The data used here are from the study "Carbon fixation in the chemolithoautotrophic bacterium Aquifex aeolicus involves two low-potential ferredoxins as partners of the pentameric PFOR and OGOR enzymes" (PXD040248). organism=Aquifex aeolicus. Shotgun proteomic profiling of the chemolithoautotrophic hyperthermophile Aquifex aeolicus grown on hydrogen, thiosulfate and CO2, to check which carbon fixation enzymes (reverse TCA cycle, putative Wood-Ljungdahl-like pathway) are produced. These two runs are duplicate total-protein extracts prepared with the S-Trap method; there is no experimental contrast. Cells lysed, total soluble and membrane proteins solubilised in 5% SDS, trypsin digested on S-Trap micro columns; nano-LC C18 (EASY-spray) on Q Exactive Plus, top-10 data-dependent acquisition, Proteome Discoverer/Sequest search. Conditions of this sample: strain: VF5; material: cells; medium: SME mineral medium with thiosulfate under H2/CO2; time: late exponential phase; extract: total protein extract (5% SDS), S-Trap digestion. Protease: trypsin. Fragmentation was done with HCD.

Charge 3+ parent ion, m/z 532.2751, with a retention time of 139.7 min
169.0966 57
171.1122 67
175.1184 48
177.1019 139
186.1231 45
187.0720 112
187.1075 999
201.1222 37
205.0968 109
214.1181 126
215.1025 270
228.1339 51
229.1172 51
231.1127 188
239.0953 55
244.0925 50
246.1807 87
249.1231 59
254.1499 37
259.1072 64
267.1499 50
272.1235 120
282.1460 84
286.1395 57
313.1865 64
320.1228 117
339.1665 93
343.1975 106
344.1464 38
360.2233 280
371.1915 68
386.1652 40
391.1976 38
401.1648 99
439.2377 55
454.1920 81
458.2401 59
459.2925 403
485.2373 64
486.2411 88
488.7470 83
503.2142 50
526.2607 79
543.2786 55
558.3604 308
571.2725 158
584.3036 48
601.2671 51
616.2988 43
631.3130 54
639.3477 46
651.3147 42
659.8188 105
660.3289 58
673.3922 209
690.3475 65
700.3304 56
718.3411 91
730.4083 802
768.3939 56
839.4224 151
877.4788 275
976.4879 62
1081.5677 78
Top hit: DVEGLGFFGDVVNVK, probability 0.99
PTMs: none; Molecular formula: C73H111N17O23; Monoisotopic mass: 1593.8039 Da; Error: -0.3 ppm; Explained intensity: 73%; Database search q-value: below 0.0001; From protein: Large ribosomal subunit protein bL9 (rplI, O67830); Location: 8-22; Organism: Aquifex aeolicus; Precursor neutral mass: 1593.803 Da
Matched peaks:
  171.1122 GL internal
  177.1019 GF-28 internal
  186.1231 VN-28 internal
  187.0720 EG internal
  187.1075 a2
  201.1222 VE-28 internal
  205.0968 GF internal
  214.1181 VN internal
  215.1025 b2
  228.1339 GLG internal
  229.1172 VE internal
  246.1807 y2
  272.1235 GDV internal
  286.1395 VEG internal
  313.1865 VVN internal
  320.1228 FGD internal
  343.1975 y3-17
  344.1464 b3
  360.2233 y3
  371.1915 GDVV internal
  401.1648 b4
  439.2377 y8^2
  459.2925 y4
  543.2786 a6
  558.3604 y5
  571.2725 b6
  673.3922 y6
  690.3475 a7
  700.3304 b7-18
  718.3411 b7
  730.4083 y7
  877.4788 y8
  1081.5677 y10